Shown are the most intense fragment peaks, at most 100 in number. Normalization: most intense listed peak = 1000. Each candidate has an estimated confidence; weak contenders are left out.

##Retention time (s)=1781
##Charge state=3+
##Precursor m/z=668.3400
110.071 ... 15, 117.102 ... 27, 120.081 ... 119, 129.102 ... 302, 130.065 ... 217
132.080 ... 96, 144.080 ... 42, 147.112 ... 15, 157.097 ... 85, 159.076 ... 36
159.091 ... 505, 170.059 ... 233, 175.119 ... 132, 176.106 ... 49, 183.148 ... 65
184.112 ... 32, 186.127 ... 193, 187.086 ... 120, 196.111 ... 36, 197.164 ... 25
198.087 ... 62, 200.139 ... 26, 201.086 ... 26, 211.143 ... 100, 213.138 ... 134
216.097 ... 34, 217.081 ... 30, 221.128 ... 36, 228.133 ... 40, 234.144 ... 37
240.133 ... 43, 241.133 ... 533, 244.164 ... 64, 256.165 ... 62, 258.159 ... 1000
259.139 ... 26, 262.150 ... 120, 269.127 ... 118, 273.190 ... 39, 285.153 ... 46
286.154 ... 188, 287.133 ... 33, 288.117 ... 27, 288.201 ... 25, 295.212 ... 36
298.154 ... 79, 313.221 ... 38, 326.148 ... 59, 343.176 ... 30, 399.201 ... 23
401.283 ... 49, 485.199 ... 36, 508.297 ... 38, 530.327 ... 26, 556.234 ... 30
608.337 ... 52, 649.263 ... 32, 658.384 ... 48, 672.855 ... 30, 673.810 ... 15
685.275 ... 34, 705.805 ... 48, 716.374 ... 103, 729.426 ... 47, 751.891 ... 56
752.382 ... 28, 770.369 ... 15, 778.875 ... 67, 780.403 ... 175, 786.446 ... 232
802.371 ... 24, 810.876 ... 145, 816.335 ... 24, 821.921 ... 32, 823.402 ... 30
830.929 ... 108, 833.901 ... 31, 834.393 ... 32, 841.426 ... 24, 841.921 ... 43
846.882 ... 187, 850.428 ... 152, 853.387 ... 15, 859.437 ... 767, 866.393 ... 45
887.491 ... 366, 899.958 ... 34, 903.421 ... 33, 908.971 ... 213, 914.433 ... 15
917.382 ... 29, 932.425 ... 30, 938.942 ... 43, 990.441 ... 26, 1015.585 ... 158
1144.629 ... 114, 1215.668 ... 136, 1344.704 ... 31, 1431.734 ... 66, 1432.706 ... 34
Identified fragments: 175.119 [y1 +R]; 288.201 [y2 +L]; 401.283 [y3 +L]; 530.327 [y4 +E]; 658.384 [y5 +Q]; 729.426 [y6 +A]; 786.446 [y7 +G]; 887.491 [y8 +T]; 1015.585 [y9 +K]; 508.297 [y9 2+]; 1144.629 [y10 +E]; 1215.668 [y11 +A]; 608.337 [y11 2+]; 1344.704 [y12 +E]; 672.855 [y12 2+]; 1431.734 [y13 +S]; 716.374 [y13 2+]; 751.891 [y14 2+ +A]; 780.403 [y15 2+ +G]; 830.929 [y16 2+ +T]; 859.437 [y17 2+ +G]; 908.971 [y18 2+ +V]; 286.154 [b2 +WV]; 343.176 [b3 +G]; 821.921 [y16-H2O 2+]; 850.428 [y17-H2O 2+]; 899.958 [y18-H2O 2+]; 258.159 [a2]; 129.102 [internal VG-CO]; 157.097 [internal VG]; 159.076 [internal GT]; 198.087 [internal GTG-H2O]; 201.086 [internal EA]; 216.097 [internal GTG]; 217.081 [internal SE]; 287.133 [internal GTGA]; 288.117 [internal ASE]; 159.091 [immonium W]
Sequence: WVGTGASEAEKTGAQELLR, probability 0.90
Modifications: none | Formula: C86H139N25O30 | Theoretical neutral mass: 2002.0120 Da | Precursor mass error: -6.9 ppm | Cleavages seen: 18 of 18 | Protein match: Gelsolin (GSN, P06396) | Position in protein: 605-623 | Stretches of unproven order: none

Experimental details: Species sampled: Homo sapiens. The sample: material: urine; clinical group: healthy; extract: protein fraction (ultrafiltration retentate, digested); fraction: fraction 6; method: LC-MS/MS, Q Exactive. The peptide ions were fragmented by HCD.